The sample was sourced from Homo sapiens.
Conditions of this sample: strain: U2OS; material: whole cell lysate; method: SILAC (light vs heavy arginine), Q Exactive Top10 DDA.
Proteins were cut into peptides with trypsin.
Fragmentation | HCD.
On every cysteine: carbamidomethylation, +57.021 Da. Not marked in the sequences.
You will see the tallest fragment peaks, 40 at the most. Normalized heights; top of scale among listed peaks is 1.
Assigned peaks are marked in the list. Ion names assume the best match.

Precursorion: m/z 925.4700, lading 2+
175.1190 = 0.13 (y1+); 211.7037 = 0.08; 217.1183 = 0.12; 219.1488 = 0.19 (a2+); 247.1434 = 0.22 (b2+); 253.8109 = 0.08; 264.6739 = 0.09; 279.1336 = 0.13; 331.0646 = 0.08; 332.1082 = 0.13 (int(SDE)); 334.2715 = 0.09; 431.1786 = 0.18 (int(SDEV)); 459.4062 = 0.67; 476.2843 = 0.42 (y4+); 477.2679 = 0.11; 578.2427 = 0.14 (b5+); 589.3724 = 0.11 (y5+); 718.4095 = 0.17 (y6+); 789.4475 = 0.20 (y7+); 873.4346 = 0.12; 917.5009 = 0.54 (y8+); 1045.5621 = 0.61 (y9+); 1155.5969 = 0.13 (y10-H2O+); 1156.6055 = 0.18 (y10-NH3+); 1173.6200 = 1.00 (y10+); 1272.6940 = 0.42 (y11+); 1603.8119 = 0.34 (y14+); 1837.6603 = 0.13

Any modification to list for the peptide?
Reportable modification: yes; deamidation on Q11.

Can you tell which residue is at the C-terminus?
Arginine, written R.

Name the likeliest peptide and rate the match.
VFSDEVQQQAQ(+0.98)LSTIR, confident

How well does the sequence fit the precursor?
Theory gives m/z 925.4682; the error is then +2.0 ppm.

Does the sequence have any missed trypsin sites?
No.

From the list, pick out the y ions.
y1, y4, y5, y6, y7, y8, y9, y10, y11 and y14.